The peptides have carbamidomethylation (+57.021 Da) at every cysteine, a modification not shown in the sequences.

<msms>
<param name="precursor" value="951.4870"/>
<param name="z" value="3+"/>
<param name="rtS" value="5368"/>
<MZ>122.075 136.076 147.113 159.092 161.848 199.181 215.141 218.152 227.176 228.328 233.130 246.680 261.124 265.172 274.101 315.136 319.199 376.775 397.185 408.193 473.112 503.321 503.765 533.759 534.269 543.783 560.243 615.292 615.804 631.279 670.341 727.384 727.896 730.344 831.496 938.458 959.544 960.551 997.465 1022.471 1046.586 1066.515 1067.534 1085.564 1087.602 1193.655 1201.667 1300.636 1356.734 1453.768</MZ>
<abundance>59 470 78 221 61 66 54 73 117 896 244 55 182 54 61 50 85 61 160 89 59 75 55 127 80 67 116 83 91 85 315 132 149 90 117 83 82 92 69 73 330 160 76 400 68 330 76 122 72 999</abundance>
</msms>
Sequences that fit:
#1 LLEQADPGNQYAVPYFSGANTLAITAK (high)
Modified residues: none | Formula: C129H198N32O41 | Theoretical neutral mass: 2851.4392 Da | Error: -0.0 ppm | Share of listed intensity explained: 59% | Observed mass: 2851.439 Da | Stretches of unproven order: E3-D6, P7-N9, Y11-A12, G18-A19, N20-L22, A23-I24
Fragment assignments: {"147.113": "y1", "218.152": "y2", "319.199": "y3", "503.321": "y5", "831.496": "y8", "959.544": "y10", "1046.586": "y11", "1193.655": "y12", "1356.734": "y13", "1453.768": "y14", "727.384": "y14^2+", "227.176": "b2", "670.341": "b6", "938.458": "b9", "1066.515": "b10", "1300.636": "b12", "199.181": "a2", "215.141": "int(TL)", "233.130": "int(PY-28)", "261.124": "int(PY)", "397.185": "int(PGNQ)", "408.193": "int(PYF)", "560.243": "int(PGNQY)", "136.076": "imm(Y)", "960.551": "y10 13C"}

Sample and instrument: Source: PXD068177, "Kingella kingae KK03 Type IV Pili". The sample was sourced from Kingella kingae PYKK081. Sample conditions: strain: KK03; genotype: wild type; material: purified type IV pili; medium: chocolate agar. enzyme=trypsin. Measurements were performed with Orbitrap Exploris 480 as the instrument.